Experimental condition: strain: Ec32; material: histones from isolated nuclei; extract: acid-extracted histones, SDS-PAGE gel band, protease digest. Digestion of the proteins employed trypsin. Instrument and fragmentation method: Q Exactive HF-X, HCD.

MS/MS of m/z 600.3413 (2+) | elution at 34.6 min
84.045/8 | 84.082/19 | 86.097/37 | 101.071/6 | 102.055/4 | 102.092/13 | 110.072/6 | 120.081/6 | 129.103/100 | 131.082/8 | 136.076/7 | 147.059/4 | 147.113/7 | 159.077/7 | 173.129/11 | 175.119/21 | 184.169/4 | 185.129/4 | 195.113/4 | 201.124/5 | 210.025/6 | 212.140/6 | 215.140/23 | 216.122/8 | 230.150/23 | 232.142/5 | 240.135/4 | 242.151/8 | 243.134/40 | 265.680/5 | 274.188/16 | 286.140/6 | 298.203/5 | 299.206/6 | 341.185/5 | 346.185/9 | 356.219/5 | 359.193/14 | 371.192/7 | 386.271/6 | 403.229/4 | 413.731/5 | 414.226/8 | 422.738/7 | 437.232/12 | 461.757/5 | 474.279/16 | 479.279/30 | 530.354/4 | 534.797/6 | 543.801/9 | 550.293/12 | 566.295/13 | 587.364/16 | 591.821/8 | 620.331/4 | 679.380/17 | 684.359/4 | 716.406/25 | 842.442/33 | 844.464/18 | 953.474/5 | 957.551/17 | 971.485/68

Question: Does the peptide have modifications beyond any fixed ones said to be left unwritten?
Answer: Modifications to report: none.

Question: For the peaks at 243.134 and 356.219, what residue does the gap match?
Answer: The gap comes to 113.085. The residue that fits is leucine or isoleucine (L/I), residue mass 113.084.

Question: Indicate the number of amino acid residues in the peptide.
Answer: Peptide length = 10 residues.

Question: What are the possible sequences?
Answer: LELQEIKNGR, 99%

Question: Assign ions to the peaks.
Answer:
84.05 Imm-E-H2O
84.08 Imm-K-NH3
86.10 Imm-L/I
101.07 Imm-Q
102.06 Imm-E
175.12 y1
215.14 a2
232.14 y2
243.13 b2
346.19 y3
356.22 b3
371.19 int ELQ
413.73 y7-H2O++
414.23 y7-NH3++
422.74 y7++
474.28 y4
479.28 y8++
534.80 y9-H2O++
543.80 y9++
587.36 y5
716.41 y6
844.46 y7
957.55 y8
Probable second peptide in the scan: TKEYLYEVR, charge 2, m/z 600.82; its peaks: b2 230.15, y2 274.19, b3 359.19, y3 403.23, y4 566.30, y5 679.38, y6 842.44, y7 971.49